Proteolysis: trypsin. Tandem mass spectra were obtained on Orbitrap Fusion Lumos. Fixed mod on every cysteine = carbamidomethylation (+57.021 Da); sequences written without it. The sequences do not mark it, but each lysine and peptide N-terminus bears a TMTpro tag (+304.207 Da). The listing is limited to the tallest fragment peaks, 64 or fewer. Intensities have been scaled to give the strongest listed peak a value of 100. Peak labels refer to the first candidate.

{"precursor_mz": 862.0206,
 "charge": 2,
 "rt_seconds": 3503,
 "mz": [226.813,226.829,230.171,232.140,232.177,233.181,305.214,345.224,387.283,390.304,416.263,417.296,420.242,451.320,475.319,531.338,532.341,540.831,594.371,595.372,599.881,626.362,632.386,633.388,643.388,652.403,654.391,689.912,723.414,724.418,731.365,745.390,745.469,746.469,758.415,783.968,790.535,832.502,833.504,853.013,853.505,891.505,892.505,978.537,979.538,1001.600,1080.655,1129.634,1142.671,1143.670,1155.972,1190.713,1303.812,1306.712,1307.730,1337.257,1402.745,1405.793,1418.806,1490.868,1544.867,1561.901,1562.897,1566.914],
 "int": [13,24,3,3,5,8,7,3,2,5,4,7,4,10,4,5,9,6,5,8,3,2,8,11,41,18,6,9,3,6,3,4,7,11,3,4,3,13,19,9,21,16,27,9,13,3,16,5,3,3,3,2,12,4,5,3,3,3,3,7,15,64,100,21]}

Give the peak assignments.
232.140 y2 | 305.214 cleaved tag | 345.224 y3 | 416.263 y4 | 420.242 b1 | 626.362 y6-NH3 | 643.388 y6 | 652.403 y9(2+) | 654.391 b6(2+) | 689.912 b7(2+) | 758.415 y7 | 853.013 prec-H2O(2+) | 853.505 prec-NH3(2+) | 1080.655 b4 | 1190.713 y8 | 1303.812 y9

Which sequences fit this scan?
DLKDNIALGR
Confidence in the match: near certain, 99%
Next best: none close

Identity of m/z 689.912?
For m/z 689.912, the assignment is b7(2+): the first 7 residues (DLKDNIA), charge 2+.